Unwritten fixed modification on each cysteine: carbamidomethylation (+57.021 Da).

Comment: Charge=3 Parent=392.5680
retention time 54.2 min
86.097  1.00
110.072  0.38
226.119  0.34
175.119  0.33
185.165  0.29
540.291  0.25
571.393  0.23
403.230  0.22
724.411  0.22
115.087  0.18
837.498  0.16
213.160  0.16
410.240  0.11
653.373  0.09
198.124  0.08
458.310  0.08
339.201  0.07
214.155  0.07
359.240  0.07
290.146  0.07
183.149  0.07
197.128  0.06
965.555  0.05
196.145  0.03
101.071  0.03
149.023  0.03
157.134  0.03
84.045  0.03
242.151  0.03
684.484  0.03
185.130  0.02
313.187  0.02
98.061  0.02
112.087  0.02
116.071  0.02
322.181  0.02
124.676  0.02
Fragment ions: 175.119 y(1), 290.146 y(2), 403.230 y(3), 540.291 y(4), 653.373 y(5), 724.411 y(6), 837.498 y(7), 965.555 y(8), 339.201 b(3), 183.149 a(2), 157.134 int. LA-CO, 185.130 int. LA, 198.124 int. PQ-CO, 214.155 int. QL-CO, 226.119 int. PQ, 242.151 int. QL, 313.187 int. QLA, 410.240 int. PQLA, 84.045 Q-NH3 immonium, 86.097 L/I immonium, 101.071 Q immonium, 110.072 H immonium, 112.087 R-NH3 immonium
Rank 1: LPQLAIHLDR, probability 0.99
Calculated monoisotopic mass: 1174.6822 Da | Precursor mass error: -0.1 ppm | Matched intensity: 75% | Bonds covered: 8 of 9 | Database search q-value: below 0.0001 | Neutral mass: 1174.682 Da | Stretches of unproven order: L1-P2

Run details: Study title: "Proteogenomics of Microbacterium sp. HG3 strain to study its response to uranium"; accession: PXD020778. This one is from Microbacterium sp. The proteins had been digested by trypsin. Source instrument: Q Exactive HF.